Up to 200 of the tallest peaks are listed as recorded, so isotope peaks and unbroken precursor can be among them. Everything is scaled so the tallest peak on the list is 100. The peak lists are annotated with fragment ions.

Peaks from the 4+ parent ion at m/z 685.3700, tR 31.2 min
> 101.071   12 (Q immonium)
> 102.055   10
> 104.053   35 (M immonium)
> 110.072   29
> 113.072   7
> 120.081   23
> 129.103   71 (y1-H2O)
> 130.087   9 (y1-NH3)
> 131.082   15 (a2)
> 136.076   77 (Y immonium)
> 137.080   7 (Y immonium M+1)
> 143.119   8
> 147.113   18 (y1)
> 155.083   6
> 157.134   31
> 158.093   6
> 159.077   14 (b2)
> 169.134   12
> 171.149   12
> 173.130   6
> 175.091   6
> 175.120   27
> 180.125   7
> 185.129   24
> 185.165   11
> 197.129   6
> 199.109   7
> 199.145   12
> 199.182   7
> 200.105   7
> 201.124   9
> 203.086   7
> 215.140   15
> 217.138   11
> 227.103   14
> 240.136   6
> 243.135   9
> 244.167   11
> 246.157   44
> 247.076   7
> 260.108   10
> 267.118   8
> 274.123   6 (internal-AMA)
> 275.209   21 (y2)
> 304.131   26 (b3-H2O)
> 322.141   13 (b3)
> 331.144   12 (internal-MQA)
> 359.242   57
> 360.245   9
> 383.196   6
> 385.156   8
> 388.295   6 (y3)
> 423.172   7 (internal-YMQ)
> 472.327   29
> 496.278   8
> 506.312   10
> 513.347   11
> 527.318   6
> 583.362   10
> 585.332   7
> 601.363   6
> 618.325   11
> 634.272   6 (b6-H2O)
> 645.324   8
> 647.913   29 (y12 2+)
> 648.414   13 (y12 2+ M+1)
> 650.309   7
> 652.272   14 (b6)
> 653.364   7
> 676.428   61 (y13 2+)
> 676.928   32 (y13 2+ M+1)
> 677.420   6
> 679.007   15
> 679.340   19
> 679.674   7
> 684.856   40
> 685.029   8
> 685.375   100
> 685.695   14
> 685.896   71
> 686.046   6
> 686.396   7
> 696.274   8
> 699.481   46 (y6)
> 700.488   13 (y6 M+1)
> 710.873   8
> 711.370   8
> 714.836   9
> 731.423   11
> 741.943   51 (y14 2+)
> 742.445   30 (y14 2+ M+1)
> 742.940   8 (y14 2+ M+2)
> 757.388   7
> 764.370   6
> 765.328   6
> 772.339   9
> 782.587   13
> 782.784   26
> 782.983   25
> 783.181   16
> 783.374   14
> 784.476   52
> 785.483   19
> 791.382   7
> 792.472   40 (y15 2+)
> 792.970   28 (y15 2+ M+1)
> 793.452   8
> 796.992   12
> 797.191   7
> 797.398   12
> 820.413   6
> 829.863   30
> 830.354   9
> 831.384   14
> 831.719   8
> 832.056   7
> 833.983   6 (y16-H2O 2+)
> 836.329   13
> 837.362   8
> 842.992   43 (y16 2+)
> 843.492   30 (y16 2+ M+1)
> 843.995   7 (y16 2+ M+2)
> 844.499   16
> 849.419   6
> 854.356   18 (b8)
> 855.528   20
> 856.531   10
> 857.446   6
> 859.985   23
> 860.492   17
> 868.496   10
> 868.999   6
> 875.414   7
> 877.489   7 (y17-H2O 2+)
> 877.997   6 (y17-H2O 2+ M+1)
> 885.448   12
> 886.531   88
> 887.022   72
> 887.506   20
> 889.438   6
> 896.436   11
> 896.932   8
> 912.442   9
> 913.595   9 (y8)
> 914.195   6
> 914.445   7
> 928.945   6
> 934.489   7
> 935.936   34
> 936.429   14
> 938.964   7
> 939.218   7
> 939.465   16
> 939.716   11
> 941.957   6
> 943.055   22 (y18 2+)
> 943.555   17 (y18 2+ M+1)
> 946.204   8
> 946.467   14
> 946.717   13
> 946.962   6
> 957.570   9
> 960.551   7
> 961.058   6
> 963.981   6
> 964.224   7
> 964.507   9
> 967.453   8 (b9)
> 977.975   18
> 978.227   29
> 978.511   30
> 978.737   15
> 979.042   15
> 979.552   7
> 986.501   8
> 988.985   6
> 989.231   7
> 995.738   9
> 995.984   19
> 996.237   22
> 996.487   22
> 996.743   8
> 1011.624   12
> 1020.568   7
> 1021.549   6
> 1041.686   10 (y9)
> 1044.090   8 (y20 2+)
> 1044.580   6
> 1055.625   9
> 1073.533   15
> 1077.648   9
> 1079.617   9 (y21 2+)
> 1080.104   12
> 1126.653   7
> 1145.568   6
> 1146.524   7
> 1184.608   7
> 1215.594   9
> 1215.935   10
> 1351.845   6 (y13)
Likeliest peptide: GTYMQAMAISTTMGPGVKVDPTLIKK
How sure: confident, 99%
Modified residues: none
Explained intensity: 30%
Precursor neutral mass: 2737.451 Da
Residues whose order the peaks leave open: G1-T2, M4-Q5, M7-A8, P15-V17, V19-D20, P21-L23

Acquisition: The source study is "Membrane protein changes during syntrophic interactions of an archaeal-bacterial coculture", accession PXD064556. Species listed for the study: Nitratidesulfovibrio vulgaris str. Hildenborough and Methanococcus maripaludis S2. Experimental condition: material: whole cells; medium: CCMA medium, anaerobic, 37 °C; time: stationary phase. enzyme=trypsin. MS2 spectra: HCD, acquired on Orbitrap Exploris 480.